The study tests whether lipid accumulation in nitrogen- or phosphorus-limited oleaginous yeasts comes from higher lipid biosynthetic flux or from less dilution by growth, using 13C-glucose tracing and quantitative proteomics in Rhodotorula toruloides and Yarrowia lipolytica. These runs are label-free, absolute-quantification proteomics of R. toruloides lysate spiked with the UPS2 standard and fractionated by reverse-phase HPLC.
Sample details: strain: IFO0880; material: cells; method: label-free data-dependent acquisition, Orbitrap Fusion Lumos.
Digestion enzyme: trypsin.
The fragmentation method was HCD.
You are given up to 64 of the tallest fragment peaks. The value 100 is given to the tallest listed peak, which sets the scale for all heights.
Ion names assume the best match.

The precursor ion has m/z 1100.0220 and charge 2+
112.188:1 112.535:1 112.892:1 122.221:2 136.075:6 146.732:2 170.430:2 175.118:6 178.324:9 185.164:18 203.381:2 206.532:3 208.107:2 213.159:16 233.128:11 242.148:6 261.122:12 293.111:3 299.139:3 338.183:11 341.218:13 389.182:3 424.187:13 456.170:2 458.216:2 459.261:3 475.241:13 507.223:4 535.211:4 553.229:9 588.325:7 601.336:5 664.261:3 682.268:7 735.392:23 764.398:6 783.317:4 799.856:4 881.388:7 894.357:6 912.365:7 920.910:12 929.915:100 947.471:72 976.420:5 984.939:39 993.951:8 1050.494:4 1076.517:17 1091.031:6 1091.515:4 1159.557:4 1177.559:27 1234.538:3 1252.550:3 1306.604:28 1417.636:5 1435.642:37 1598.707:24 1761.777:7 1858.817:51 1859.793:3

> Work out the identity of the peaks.
175.118: y1
338.183: y2
475.241: y3
588.325: y4
735.392: y5
947.471: y7
1076.517: y8
1177.559: y9
1306.604: y10
1435.642: y11
1598.707: y12
799.856: y12^2
1761.777: y13
881.388: y13^2
1858.817: y14
929.915: y14^2
993.951: y15^2
1050.494: y16^2
213.159: b2
341.218: b3
601.336: b5
764.398: b6
458.216: y3-17
1159.557: y9-18
1417.636: y11-18
920.910: y14-18^2
984.939: y15-18^2
185.164: a2
1091.031: precursor-18^2
1091.515: precursor-17^2
233.128: internal PY-28
242.148: internal LQ
261.122: internal PY
293.111: internal YE
389.182: internal QPY
424.187: internal PYY
553.229: internal PYYE
682.268: internal PYYEE
783.317: internal PYYEET
136.075: imm Y

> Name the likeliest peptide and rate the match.
VLQPYYEETEPDFLHYR (confidence 0.99)